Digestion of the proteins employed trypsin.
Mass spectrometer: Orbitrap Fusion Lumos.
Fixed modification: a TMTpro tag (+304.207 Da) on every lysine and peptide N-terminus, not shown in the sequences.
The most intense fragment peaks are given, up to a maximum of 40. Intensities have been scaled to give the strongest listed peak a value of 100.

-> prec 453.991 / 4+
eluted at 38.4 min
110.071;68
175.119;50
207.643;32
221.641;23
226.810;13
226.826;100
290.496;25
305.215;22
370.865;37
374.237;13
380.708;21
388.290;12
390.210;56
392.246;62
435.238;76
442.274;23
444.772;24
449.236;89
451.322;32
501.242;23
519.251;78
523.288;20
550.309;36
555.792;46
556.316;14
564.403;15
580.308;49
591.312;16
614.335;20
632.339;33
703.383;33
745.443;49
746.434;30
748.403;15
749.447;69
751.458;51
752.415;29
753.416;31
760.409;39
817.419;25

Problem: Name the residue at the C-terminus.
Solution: Arginine, i.e. R.

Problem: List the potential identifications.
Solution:
1. HNFGHVNALESQR, very high

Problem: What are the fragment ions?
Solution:
- 175.12: y1+
- 390.21: y3+
- 519.25: y4+
- 632.34: y5+
- 817.42: y7+
- 442.27: b1+
- 221.64: b1++
- 556.32: b2+
- 703.38: b3+
- 760.41: b4+
- 380.71: b4++
- 449.24: b5++
- 555.79: b7++
- 370.87: b7+++
- 591.31: b8++
- 501.24: y4-H2O+
- 614.34: y5-H2O+
- 110.07: imm(H)
- 305.22: tag ion

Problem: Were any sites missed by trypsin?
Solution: No missed cleavages.